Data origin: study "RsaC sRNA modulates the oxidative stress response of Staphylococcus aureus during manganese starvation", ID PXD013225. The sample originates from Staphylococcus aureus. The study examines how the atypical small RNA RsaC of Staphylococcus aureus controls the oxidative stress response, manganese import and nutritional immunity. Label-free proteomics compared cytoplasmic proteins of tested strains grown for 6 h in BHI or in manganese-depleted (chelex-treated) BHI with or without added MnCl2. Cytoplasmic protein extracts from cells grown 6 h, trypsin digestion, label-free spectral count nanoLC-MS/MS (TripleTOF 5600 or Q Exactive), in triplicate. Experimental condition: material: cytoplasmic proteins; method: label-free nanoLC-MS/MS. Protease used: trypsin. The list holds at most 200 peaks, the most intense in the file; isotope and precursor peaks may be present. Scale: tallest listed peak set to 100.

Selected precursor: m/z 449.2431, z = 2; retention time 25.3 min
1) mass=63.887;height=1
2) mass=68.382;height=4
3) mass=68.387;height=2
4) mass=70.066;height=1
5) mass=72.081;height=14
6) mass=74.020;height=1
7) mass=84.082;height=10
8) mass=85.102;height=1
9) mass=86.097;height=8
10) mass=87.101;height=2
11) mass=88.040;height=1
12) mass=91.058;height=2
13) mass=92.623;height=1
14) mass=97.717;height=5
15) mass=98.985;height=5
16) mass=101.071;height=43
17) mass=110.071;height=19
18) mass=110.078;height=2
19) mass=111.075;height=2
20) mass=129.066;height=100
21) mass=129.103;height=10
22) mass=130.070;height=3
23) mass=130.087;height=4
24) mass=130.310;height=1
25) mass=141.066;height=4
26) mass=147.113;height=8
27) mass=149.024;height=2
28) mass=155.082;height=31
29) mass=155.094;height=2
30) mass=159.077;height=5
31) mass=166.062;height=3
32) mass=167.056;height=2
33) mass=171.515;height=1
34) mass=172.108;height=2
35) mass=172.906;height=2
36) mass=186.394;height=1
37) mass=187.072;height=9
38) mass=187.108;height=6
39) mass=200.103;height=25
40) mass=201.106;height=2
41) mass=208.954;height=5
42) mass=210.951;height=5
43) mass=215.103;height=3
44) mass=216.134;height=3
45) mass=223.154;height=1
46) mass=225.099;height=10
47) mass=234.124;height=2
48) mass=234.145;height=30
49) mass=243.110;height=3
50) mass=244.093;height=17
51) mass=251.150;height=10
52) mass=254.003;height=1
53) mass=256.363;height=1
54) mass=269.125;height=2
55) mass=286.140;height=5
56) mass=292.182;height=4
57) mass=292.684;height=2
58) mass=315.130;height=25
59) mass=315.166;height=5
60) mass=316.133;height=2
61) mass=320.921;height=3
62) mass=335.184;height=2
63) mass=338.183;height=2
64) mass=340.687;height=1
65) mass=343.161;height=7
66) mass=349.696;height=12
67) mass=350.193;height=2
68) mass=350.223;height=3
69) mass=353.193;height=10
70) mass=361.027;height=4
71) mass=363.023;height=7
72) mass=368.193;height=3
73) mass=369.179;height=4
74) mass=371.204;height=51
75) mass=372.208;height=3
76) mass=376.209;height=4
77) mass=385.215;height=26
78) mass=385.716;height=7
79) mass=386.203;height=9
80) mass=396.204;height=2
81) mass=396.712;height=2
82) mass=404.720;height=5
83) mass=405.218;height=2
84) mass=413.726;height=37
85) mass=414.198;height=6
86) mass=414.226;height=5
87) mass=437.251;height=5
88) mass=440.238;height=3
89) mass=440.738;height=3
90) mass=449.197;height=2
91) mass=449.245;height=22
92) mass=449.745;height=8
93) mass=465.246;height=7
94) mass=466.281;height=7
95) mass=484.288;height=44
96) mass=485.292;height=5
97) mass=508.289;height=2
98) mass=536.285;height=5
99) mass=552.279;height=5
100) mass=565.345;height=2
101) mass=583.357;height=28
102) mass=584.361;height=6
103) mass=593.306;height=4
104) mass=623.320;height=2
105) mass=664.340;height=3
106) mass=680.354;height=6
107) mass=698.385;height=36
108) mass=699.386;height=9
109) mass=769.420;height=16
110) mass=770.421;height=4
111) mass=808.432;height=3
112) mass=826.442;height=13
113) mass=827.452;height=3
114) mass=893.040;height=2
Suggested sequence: AGADVIHSK - 99%
Mods: none
Calculated monoisotopic mass: 896.4716 Da
Precursor mass error: +0.1 ppm
Cleavages seen: 8 of 8
Source protein: Ribonuclease J 1 (rnj1, Q99V09)
Neutral mass: 896.472 Da
Order not fixed by the main ion series: none
Assigned peaks: 72.081 imm V | 84.082 imm K-NH3 | 86.097 imm L/I | 87.101 imm L/I 13C | 88.040 imm D | 101.071 a2 | 110.071 imm H | 111.075 imm H 13C | 129.066 b2 | 129.103 y1-H2O | 130.070 b2 13C | 130.087 y1-NH3 | 147.113 y1 | 159.077 int(AD-CO) | 172.108 a3 | 187.072 int(AD) | 187.108 int(DV-CO) | 200.103 b3 | 201.106 b3 13C | 215.103 int(DV) | 216.134 y2-H2O | 223.154 int(IH-CO) | 225.099 int(HS) | 234.145 y2 | 244.093 int(GAD) | 251.150 int(IH) | 286.140 int(ADV) | 292.182 y5++ | 292.684 y5++ 13C | 315.130 b4 | 316.133 b4 13C | 338.183 int(IHS) | 340.687 y6-H2O++ | 343.161 int(GADV) | 349.696 y6++ | 353.193 y3-H2O | 371.204 y3 | 372.208 y3 13C | 376.209 y7-H2O++ | 385.215 y7++ | 385.716 y7++ 13C | 386.203 a5 | 404.720 y8-H2O++ | 405.218 y8-H2O++ 13C | 413.726 y8++ | 414.198 b5 | 414.226 y8++ 13C | 437.251 int(VIHS) | 440.238 precursor-H2O++ | 449.245 precursor++ | 449.745 precursor++ 13C | 465.246 int(DVIH) | 466.281 y4-H2O | 484.288 y4 | 485.292 y4 13C | 565.345 y5-H2O | 583.357 y5 | 584.361 y5 13C | 664.340 b7 | 698.385 y6 | 699.386 y6 13C | 769.420 y7 | 770.421 y7 13C | 808.432 y8-H2O | 826.442 y8 | 827.452 y8 13C